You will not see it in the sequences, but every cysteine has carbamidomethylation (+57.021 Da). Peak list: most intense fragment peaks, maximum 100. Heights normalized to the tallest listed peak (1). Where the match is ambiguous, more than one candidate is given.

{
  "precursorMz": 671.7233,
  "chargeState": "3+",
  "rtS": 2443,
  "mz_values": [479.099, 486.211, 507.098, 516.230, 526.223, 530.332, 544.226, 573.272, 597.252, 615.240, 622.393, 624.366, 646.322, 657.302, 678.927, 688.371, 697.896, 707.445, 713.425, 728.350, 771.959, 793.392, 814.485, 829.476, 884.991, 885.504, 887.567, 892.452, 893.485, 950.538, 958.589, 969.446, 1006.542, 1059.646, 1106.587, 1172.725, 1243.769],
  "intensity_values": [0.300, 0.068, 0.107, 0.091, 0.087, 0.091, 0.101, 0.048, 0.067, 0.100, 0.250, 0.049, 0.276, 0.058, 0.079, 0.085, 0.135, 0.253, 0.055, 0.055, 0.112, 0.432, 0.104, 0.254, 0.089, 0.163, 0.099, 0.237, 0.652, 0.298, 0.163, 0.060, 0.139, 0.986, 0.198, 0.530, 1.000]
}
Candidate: ILEDEGIAITADKIATLVK
P(correct): 0.99
Formula: C90H157N21O30
Theoretical neutral mass: 2012.1405 Da
Backbone bonds with an ion: 10 of 18
Peak assignments: 530.332 y10++, 622.393 y12++, 657.302 b6, 678.927 y13++, 707.445 y14++, 771.959 y15++, 829.476 y16++, 884.991 y17-H2O++, 887.567 y8, 950.538 y18++, 958.589 y9, 1059.646 y10, 1172.725 y11, 1243.769 y12

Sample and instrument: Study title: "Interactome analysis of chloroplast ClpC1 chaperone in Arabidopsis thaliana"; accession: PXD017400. Source organism: Arabidopsis thaliana. Sample conditions: material: rosette leaf, StrepTactin affinity eluate. The sample was digested using trypsin. Source instrument: Q Exactive.